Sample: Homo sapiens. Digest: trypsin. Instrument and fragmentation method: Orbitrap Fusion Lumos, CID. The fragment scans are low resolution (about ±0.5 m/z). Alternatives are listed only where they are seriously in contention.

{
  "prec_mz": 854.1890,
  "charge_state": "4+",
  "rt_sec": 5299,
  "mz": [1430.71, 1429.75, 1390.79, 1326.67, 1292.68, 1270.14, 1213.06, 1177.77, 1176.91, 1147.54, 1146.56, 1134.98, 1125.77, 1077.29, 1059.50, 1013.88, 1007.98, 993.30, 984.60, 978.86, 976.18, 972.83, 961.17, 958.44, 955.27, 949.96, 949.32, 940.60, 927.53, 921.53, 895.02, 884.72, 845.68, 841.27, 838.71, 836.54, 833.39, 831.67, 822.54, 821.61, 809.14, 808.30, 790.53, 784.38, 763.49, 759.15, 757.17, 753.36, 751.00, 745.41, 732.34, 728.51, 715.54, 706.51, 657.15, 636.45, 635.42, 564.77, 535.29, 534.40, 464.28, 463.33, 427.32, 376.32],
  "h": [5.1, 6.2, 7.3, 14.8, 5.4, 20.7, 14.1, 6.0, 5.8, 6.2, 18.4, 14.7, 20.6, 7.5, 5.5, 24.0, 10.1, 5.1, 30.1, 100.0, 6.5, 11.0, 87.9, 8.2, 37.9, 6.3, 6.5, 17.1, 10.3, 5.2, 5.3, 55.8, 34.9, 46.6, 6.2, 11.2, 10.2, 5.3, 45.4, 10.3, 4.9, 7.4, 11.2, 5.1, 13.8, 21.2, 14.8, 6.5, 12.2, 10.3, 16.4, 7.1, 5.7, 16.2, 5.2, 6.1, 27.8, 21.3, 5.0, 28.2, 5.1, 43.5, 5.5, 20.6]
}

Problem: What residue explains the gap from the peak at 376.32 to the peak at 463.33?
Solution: With a residue mass of 87.03, serine (S) matches the gap of 87.01.

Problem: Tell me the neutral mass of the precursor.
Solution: Neutral mass = 4 × (m/z − 1.00728) = 3412.727 Da.

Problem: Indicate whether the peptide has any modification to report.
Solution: Yes. The peptide carries the following: a TMT 6/10/11-plex tag on the N-terminus and a TMT 6/10/11-plex tag on K29.

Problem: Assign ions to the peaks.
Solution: 463.33 (y2), 534.40 (y3), 635.42 (y4), 376.32 (y1), 1125.77 (y20-H2O++), 1146.56 (b9), 940.60 (y16-H2O++ or b7-H2O), 732.34 (b5), 1134.98 (y20++), 1213.06 (b22++), 763.49 (y5), 745.41 (y5-H2O), 958.44 (b7), 1147.54 (b9 isotope), 1429.75 (b12), 636.45 (y4 isotope), 1059.50 (b8), 921.53 (b16++), 464.28 (y2 isotope), 1430.71 (b12 isotope), 993.30 (y17++), 535.29 (y3 isotope)

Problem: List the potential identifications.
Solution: (+229.16)-NVDSSPETSPSVSPMPHSSSIANLQTASK(+229.16), probability 99%

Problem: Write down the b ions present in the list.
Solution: b5, b7, b8, b9, b12, b16 and b22.

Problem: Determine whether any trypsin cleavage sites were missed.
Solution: No, none.

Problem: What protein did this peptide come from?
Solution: DmX-like protein 2 (DMXL2, Q8TDJ6), residues 941 to 969.